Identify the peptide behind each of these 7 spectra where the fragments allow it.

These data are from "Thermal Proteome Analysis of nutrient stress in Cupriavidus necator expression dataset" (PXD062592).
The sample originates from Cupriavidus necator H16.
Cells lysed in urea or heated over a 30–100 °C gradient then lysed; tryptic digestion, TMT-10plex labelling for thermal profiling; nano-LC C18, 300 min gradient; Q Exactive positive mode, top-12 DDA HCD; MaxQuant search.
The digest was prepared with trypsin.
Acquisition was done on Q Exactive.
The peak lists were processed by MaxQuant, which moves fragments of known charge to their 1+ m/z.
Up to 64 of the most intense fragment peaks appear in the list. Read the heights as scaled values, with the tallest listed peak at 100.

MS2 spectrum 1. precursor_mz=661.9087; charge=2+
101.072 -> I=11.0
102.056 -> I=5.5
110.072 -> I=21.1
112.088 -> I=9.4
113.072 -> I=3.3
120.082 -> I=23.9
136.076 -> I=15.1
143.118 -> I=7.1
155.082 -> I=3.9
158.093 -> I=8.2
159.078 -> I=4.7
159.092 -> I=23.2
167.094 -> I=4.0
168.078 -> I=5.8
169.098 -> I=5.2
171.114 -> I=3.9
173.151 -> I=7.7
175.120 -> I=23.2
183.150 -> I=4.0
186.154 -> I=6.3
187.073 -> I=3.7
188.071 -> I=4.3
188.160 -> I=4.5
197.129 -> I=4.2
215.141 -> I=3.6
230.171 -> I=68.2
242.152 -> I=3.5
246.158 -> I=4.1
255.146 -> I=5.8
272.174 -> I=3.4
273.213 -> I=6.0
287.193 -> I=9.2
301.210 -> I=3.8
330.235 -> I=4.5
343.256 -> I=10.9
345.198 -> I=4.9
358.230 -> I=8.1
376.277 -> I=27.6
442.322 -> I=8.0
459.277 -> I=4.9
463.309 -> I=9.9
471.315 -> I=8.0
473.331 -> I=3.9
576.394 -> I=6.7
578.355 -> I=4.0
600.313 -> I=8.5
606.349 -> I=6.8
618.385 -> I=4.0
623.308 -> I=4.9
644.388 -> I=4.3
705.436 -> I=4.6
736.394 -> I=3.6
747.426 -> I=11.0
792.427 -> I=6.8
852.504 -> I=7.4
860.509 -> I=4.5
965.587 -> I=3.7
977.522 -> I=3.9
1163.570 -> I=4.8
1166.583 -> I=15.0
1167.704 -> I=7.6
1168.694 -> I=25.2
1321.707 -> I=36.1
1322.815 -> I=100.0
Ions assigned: 102.056 imm. E, 120.082 imm. F, 230.171 cleaved tag, 287.193 b(1), 330.235 a(2), 358.230 b(2), 376.277 y(1), 463.309 y(2), 471.315 b(3), 576.394 y(3), 618.385 b(4), 705.436 y(4), 747.426 b(5), 852.504 y(5), 860.509 b(6), 965.587 y(6), 1322.815 prec
Proposed peptide: [TMT6plex]-GALFELSK[TMT6plex], probability 0.99
Chemical formula: C56[13C]8H105N11[15N]2O16; Error: +1.3 ppm; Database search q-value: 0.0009; Protein: Phosphoribosylformylglycinamidine cyclo-ligase (purM, Q0K769); Taxon: Cupriavidus necator

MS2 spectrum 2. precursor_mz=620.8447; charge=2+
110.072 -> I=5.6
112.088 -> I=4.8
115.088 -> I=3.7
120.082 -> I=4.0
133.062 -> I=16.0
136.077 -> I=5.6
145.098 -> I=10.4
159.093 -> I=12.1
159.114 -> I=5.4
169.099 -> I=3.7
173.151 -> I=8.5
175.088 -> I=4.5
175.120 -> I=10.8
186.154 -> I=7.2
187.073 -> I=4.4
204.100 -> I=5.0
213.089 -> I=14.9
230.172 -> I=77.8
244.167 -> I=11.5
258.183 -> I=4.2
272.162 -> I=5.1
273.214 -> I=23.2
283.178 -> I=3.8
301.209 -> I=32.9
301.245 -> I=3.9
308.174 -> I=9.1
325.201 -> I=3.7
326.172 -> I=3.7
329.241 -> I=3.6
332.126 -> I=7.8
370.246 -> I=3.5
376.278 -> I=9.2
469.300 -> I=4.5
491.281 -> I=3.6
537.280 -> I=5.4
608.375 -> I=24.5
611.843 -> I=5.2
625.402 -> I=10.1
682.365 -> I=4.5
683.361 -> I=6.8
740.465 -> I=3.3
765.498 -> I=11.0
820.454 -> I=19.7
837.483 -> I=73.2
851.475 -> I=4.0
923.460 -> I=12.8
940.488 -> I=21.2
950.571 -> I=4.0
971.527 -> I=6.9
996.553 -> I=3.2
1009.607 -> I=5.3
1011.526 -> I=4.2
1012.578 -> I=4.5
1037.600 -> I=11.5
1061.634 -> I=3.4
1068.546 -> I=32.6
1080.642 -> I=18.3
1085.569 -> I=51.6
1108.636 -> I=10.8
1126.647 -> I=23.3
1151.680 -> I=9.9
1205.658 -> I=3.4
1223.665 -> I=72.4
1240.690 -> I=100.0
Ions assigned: 112.088 imm. R-17, 133.062 y(1), 187.073 y(2)-17, 204.100 y(2), 230.172 cleaved tag, 272.162 int LSA, 273.214 a(1), 301.209 b(1), 325.201 int PAR, 326.172 int PDL, 469.300 b(3), 537.280 int PARPD, 608.375 b(4)-17, 611.843 prec-18^2+, 625.402 b(4), 820.454 b(6)-17, 837.483 b(6), 923.460 y(9)-17, 940.488 y(9), 950.571 b(7), 1009.607 a(8), 1037.600 b(8), 1080.642 a(9), 1108.636 b(9), 1240.690 prec
Proposed peptide: [TMT6plex]-APARPDLSAN, probability 0.99
Chemical formula: C50[13C]4H90N15[15N]O17; Error: -2.1 ppm; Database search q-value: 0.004; Protein: Phosphogluconate dehydratase (edd2, Q0JY25); Taxon: Cupriavidus necator

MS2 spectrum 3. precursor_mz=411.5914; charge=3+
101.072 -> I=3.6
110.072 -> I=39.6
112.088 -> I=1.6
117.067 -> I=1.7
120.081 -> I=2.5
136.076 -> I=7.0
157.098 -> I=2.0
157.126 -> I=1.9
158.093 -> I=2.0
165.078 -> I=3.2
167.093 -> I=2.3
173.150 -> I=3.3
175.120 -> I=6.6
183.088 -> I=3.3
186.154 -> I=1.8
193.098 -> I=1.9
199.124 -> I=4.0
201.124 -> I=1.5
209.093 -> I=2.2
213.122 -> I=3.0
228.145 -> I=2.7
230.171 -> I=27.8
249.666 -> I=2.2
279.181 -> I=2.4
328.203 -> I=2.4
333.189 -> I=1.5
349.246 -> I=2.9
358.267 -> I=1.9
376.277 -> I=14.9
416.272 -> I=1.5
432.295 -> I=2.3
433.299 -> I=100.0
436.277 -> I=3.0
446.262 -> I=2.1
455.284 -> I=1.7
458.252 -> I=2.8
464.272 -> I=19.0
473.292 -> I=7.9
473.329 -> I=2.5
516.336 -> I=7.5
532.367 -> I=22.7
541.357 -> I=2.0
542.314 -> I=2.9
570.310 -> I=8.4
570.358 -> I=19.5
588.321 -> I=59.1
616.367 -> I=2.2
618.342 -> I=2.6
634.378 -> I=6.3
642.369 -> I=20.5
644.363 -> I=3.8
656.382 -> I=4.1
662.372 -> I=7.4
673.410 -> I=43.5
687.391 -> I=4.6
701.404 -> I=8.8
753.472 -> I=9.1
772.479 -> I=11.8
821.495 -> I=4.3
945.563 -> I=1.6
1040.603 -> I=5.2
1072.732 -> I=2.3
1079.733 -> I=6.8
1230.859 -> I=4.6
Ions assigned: 157.098 int VG, 228.145 b(2)-18^2+, 230.171 cleaved tag, 358.267 y(1)-18, 376.277 y(1), 416.272 y(2)-17, 433.299 y(2), 455.284 b(2)-18, 473.292 b(2), 532.367 y(3), 570.310 b(3)-18, 588.321 b(3), 673.410 a(4), 701.404 b(4)
Proposed peptide: K[TMT6plex]DDIVGK[TMT6plex], probability 0.70; or [TMT6plex]-KDDIVGK[TMT6plex], probability 0.15
Protein: Dihydrolipoyl dehydrogenase (odhL, P52992); Taxon: Cupriavidus necator

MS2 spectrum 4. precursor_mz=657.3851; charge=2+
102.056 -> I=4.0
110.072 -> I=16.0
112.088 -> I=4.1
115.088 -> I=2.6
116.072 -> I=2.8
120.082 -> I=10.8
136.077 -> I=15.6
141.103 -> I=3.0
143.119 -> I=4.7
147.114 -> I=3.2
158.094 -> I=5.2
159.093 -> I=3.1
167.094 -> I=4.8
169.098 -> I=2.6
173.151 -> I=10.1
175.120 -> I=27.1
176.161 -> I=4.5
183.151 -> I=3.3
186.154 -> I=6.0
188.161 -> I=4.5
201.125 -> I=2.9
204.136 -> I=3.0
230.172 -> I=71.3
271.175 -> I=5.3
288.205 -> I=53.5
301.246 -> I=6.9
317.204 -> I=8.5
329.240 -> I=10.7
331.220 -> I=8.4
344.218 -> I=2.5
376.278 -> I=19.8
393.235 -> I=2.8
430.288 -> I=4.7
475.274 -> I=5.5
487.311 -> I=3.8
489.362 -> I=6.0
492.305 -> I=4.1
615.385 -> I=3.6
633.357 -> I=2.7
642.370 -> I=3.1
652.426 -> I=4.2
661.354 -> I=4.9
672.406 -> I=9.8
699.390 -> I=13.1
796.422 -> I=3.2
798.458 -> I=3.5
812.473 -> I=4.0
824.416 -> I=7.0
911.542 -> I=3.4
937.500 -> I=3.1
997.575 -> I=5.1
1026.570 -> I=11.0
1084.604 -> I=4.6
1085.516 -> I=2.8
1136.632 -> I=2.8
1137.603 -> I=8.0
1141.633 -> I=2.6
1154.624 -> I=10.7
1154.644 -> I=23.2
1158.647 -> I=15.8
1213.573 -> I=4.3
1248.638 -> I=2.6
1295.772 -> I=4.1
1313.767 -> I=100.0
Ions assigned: 112.088 imm. R-17, 158.094 y(1)-17, 175.120 y(1), 230.172 cleaved tag, 271.175 y(2)-17, 288.205 y(2), 331.220 b(1), 430.288 b(2), 487.311 b(3), 615.385 y(5), 699.390 b(5), 798.458 b(6), 911.542 b(7), 1026.570 b(8), 1313.767 prec
Proposed peptide: [TMT6plex]-TVGPDVIDIR, probability 0.99
Chemical formula: C55[13C]4H101N14[15N]O18; Error: +0.2 ppm; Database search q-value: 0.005; Protein: Citrate synthase (cisY, Q0K8G2); Taxon: Cupriavidus necator

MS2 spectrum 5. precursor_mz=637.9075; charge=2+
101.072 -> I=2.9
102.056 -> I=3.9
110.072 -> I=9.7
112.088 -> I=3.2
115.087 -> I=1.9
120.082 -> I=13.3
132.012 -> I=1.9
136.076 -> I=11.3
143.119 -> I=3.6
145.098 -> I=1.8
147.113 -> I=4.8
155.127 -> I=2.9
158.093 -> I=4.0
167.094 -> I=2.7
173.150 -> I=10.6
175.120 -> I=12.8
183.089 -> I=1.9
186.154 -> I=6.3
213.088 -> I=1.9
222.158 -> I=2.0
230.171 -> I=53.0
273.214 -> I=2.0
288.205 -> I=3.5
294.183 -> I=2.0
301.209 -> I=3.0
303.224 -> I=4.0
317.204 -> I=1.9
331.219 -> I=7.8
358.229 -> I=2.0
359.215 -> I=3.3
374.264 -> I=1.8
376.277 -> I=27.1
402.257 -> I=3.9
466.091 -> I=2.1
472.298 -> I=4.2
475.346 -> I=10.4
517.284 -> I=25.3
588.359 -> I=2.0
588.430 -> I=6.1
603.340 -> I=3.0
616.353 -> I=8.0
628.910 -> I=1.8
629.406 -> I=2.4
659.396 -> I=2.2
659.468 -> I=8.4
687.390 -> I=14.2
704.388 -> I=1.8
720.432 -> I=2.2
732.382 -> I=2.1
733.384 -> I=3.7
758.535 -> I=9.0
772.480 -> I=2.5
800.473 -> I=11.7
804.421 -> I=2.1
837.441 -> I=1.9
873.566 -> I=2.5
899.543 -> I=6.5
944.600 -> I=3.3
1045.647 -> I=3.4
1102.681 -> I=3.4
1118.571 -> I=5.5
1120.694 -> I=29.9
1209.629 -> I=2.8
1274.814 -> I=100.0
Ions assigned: 230.171 cleaved tag, 303.224 a(1), 331.219 b(1), 374.264 a(2), 376.277 y(1), 402.257 b(2), 475.346 y(2), 517.284 b(3), 588.359 a(4), 588.430 y(3), 616.353 b(4), 628.910 prec-18^2+, 659.396 a(5), 659.468 y(4), 687.390 b(5), 758.535 y(5), 772.480 a(6), 800.473 b(6), 873.566 y(6), 899.543 b(7), 944.600 y(7), 1274.814 prec
Proposed peptide: [TMT6plex]-TADVALVK[TMT6plex], probability 0.99
Chemical formula: C52[13C]8H105N11[15N]2O16; Error: -0.5 ppm; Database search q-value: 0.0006; Protein: CoA transferase subunit A (H16_A1331, Q0KC00); Taxon: Cupriavidus necator

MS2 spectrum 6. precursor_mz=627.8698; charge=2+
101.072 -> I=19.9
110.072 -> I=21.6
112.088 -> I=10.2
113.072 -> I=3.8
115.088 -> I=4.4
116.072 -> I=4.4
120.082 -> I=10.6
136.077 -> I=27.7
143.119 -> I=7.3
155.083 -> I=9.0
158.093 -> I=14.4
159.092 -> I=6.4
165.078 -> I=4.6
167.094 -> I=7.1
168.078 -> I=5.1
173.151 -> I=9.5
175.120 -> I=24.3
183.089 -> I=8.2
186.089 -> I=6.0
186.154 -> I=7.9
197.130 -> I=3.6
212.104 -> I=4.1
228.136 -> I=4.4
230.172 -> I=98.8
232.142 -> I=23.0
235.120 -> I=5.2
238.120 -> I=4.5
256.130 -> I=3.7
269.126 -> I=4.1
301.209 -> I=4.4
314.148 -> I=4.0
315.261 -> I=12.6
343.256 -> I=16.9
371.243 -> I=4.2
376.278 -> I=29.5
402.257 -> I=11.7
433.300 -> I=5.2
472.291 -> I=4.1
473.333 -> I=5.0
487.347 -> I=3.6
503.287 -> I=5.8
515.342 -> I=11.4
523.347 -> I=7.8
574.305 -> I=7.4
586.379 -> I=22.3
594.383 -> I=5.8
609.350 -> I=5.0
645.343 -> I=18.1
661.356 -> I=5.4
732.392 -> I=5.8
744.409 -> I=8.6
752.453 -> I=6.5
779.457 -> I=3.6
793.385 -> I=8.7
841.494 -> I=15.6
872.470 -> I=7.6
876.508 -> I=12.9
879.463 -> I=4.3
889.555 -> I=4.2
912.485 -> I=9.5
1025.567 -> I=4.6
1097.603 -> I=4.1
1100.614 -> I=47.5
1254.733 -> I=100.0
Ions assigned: 120.082 imm. F, 230.172 cleaved tag, 315.261 a(1), 343.256 b(1), 376.278 y(1), 503.287 b(2), 523.347 y(2), 594.383 y(3), 661.356 b(4), 732.392 b(5), 752.453 y(5), 879.463 b(6), 912.485 y(6), 1254.733 prec
Proposed peptide: [TMT6plex]-LC[Carbamidomethyl]GTAFK[TMT6plex], probability 0.98
Chemical formula: C51[13C]8H97N11[15N]2O14S; Error: +3.4 ppm; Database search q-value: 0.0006; Protein: Elongation factor G (fusA, Q0K611); Taxon: Cupriavidus necator

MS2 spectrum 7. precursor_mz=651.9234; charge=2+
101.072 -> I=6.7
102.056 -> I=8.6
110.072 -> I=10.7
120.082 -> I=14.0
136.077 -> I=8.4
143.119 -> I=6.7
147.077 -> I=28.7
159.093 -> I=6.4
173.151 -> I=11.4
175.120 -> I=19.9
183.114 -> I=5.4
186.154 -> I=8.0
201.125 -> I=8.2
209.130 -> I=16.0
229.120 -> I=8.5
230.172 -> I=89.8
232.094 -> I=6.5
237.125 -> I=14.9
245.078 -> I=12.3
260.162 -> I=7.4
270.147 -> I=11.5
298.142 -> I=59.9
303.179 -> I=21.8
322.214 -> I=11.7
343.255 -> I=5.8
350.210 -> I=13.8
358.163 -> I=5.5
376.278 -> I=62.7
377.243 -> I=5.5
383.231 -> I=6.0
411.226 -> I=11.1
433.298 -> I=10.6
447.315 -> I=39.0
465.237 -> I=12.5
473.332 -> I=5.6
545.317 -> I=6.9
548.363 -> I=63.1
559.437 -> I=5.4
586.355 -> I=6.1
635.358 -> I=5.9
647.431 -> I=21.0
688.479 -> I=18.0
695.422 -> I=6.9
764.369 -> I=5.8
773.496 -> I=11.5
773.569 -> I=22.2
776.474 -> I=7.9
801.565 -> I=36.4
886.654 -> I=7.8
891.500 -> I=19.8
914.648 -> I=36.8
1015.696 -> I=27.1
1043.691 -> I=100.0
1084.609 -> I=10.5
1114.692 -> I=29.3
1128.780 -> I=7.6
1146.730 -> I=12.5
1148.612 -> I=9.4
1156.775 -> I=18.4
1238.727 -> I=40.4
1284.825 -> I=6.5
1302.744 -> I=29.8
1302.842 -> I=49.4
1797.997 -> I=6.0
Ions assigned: 101.072 imm. Q, 102.056 imm. E, 147.077 y(1), 230.172 cleaved tag, 260.162 y(2), 559.437 a(1), 688.479 b(2), 773.569 a(3), 801.565 b(3), 886.654 a(4), 914.648 b(4), 1015.696 a(5), 1043.691 b(5), 1128.780 a(6), 1156.775 b(6), 1302.842 prec
Proposed peptide: [TMT6plex]-K[TMT6plex]TILELQ, probability 0.90
Chemical formula: C54[13C]8H109N11[15N]2O16; Error: -0.1 ppm; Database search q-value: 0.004; Protein: Beta sliding clamp (dnaN, Q0KFR7); Taxon: Cupriavidus necator